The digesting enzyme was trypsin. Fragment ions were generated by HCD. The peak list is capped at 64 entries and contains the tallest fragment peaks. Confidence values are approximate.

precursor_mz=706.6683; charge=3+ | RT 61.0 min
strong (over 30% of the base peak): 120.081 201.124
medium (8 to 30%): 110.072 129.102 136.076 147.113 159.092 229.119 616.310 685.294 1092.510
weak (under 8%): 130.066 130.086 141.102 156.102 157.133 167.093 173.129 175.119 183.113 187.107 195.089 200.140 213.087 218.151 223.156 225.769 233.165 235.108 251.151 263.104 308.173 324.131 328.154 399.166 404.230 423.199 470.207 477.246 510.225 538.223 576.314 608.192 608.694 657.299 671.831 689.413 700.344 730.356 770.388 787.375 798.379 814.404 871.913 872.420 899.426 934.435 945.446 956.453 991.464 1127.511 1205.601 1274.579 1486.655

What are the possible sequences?
DIFDVEGHITGFGNPDWAK (prob. 99%)

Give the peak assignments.
- 110.072: imm(H)
- 120.081: imm(F)
- 129.102: y1-H2O
- 130.086: y1-NH3
- 147.113: y1
- 159.092: imm(W)
- 167.093: internal GH-CO
- 195.089: internal GH
- 200.140: y2-H2O
- 201.124: a2
- 213.087: internal PD
- 218.151: y2
- 223.156: internal HI-CO
- 229.119: b2
- 235.108: internal FD-CO
- 251.151: internal HI
- 263.104: internal FD
- 308.173: internal GHI
- 324.131: internal EGH
- 399.166: internal PDW
- 404.230: y3
- 423.199: internal VEGH
- 470.207: internal PDWA
- 616.310: y5
- 671.831: y12 2+
- 700.344: y13 2+
- 730.356: y6
- 787.375: y7
- 814.404: y15 2+
- 871.913: y16 2+
- 872.420: y16 2+ isotope
- 934.435: y8
- 945.446: y17 2+
- 991.464: y9
- 1092.510: y10
- 1205.601: y11

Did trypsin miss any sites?
No missed cleavages.